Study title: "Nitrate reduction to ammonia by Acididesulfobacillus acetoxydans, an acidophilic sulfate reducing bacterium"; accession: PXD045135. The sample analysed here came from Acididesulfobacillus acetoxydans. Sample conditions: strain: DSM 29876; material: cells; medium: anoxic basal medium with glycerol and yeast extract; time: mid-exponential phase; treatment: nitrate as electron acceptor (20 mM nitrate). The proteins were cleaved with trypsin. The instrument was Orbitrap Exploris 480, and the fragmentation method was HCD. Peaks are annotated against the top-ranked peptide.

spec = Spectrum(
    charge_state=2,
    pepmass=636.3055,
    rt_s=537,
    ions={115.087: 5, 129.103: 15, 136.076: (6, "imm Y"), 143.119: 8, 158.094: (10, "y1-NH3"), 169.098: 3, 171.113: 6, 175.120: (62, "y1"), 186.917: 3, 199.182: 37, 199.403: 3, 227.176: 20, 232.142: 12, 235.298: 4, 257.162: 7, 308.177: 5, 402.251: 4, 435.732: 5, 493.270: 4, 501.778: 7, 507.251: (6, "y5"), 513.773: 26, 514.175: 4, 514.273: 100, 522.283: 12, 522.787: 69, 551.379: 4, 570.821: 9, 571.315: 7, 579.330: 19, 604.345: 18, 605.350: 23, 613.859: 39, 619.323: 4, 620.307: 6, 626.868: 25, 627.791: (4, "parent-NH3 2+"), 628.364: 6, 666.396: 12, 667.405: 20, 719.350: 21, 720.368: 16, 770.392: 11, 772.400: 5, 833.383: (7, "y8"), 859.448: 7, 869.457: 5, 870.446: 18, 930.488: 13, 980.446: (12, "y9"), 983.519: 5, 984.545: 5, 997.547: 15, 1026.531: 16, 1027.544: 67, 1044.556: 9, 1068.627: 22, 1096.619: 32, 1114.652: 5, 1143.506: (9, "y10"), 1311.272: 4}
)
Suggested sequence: KYFNPDGSSTR
Match probability: 0.90
PTMs: none | Molecular formula: C55H82N16O19 | Theoretical neutral mass: 1270.5942 Da | Protein match: Arsenical-resistance protein (DEACI_1453, A0A8S0WG16) | Species: Acididesulfobacillus acetoxydans